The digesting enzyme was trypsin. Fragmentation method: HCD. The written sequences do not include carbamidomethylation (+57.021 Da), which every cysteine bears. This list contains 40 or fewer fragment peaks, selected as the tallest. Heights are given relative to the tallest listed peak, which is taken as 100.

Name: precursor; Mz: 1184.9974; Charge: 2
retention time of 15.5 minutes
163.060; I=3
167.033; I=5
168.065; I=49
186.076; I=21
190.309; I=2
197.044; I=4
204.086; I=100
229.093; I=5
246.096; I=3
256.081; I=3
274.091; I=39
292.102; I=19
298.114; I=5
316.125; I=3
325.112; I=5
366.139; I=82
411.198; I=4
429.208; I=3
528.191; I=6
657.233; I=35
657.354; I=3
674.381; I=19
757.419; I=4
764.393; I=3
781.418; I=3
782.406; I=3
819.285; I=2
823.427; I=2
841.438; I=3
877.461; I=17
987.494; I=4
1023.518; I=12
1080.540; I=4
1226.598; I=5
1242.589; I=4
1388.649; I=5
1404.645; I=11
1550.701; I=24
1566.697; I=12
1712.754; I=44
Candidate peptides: {"GGN(HexNAc3Hex4Fuc1NeuAc1)LSVK": "probable, 90%"}
PTMs: an N-glycan of composition HexNAc3Hex4Fuc1NeuAc1 on N3; Elemental formula: C93H157N13O57; Backbone bonds with an ion: 2 of 6; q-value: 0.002
Labelled peaks:
163.060; I=3 <?>
167.033; I=5 <?>
168.065; I=49 <ox HexNAc-2H2O>
186.076; I=21 <ox HexNAc-H2O>
190.309; I=2 <?>
197.044; I=4 <?>
204.086; I=100 <ox HexNAc>
229.093; I=5 <b3>
246.096; I=3 <?>
256.081; I=3 <?>
274.091; I=39 <ox NeuAc-H2O>
292.102; I=19 <ox NeuAc>
298.114; I=5 <?>
316.125; I=3 <?>
325.112; I=5 <?>
366.139; I=82 <ox HexHexNAc>
411.198; I=4 <b5-H2O>
429.208; I=3 <b5>
528.191; I=6 <ox Hex2HexNAc>
657.233; I=35 <ox HexHexNAcNeuAc>
657.354; I=3 <?>
674.381; I=19 <Y0>
757.419; I=4 <?>
764.393; I=3 <?>
781.418; I=3 <?>
782.406; I=3 <?>
819.285; I=2 <?>
823.427; I=2 <?>
841.438; I=3 <?>
877.461; I=17 <Y1>
987.494; I=4 <?>
1023.518; I=12 <Y1+Fuc>
1080.540; I=4 <Y2>
1226.598; I=5 <Y2+Fuc>
1242.589; I=4 <Y3>
1388.649; I=5 <?>
1404.645; I=11 <Y4>
1550.701; I=24 <?>
1566.697; I=12 <Y5>
1712.754; I=44 <?>